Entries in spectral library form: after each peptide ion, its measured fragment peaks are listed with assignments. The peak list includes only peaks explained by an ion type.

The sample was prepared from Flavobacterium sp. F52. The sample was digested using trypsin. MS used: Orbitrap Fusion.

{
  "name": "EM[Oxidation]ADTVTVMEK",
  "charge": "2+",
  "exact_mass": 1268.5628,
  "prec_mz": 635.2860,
  "productMz": [259.076, 348.122, 407.198, 445.136, 546.187, 562.264, 603.286, 607.311, 746.302, 807.427, 922.459, 993.485],
  "height": [295, 229, 256, 223, 196, 253, 178, 1000, 145, 310, 274, 434],
  "ion": ["b2-H2O", "b3", "y3", "b4-H2O", "b5-H2O", "y10-NH3²⁺", "precursor-CH4SO²⁺", "y5", "b7-H2O", "y7", "y8", "y9"]
}
Confidence: 0.99

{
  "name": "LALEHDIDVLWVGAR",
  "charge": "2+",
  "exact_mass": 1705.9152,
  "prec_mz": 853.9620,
  "productMz": [246.157, 303.178, 314.171, 551.295, 564.314, 588.324, 640.838, 679.340, 701.406, 705.358, 753.384, 761.902, 762.400, 792.421, 797.424, 800.479, 844.955, 907.457, 915.498, 1119.617, 1143.616],
  "height": [105, 161, 97, 316, 404, 267, 682, 691, 407, 435, 176, 393, 459, 108, 465, 108, 286, 1000, 674, 159, 150],
  "ion": ["y2", "y3", "int ALE", "b10-H2O²⁺", "b5", "y5", "y11²⁺", "b6", "y6", "y12²⁺", "y13-NH3²⁺", "y13²⁺", "y13²⁺+i", "b7", "y14²⁺", "y7", "precursor-H2O²⁺", "b8", "y8", "b10", "y10"]
}
Confidence: 0.99

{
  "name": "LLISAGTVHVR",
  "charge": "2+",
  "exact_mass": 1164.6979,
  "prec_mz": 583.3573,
  "productMz": [227.177, 274.188, 314.206, 340.259, 370.212, 394.219, 409.281, 411.245, 413.729, 427.288, 470.270, 510.312, 526.813, 611.360, 651.356, 668.382, 722.390, 739.419, 808.440, 809.426, 826.450, 921.523, 922.513, 939.535, 1052.618],
  "height": [51, 11, 14, 11, 19, 26, 17, 43, 45, 11, 47, 39, 17, 54, 21, 345, 15, 320, 40, 61, 1000, 23, 38, 504, 42],
  "ion": ["b2", "y2", "int LIS", "b3", "y7²⁺", "y3-NH3", "b4-H2O", "y3", "y8²⁺", "b4", "y9²⁺", "y4", "y10²⁺", "y5", "y6-NH3", "y6", "y7-NH3", "y7", "y8-H2O", "y8-NH3", "y8", "y9-H2O", "y9-NH3", "y9", "y10"]
}
Confidence: 0.99

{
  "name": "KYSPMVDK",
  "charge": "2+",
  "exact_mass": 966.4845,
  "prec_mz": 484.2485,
  "productMz": [244.129, 262.141, 264.170, 274.158, 275.140, 292.167, 298.122, 316.132, 328.169, 343.198, 346.144, 351.202, 361.208, 362.174, 379.197, 415.199, 443.195, 458.242, 475.242, 475.734, 479.194, 492.248, 571.291, 579.294, 589.299, 590.263, 607.288, 658.321, 676.330, 688.347, 689.331, 706.356, 803.373, 804.357, 821.384, 839.393],
  "height": [28, 248, 17, 44, 34, 42, 21, 105, 103, 18, 14, 37, 194, 51, 77, 105, 219, 12, 73, 237, 99, 108, 53, 28, 806, 82, 179, 87, 1000, 14, 34, 115, 28, 36, 190, 721],
  "ion": ["y2-H2O", "y2", "a2", "b2-H2O", "b2-NH3", "b2", "int SPM-H2O", "int SPM", "int PMV", "y3-H2O", "int MVD", "a3", "y3", "b3-NH3", "b3", "int SPMV", "int PMVD", "b4-H2O", "precursor-H2O²⁺", "precursor-NH3²⁺", "int YSPM", "y4", "y5-H2O", "a5", "y5", "b5-NH3", "b5", "y6-H2O", "y6", "b6-H2O", "b6-NH3", "b6", "b7-H2O", "b7-NH3", "b7", "y7"]
}
Confidence: 0.99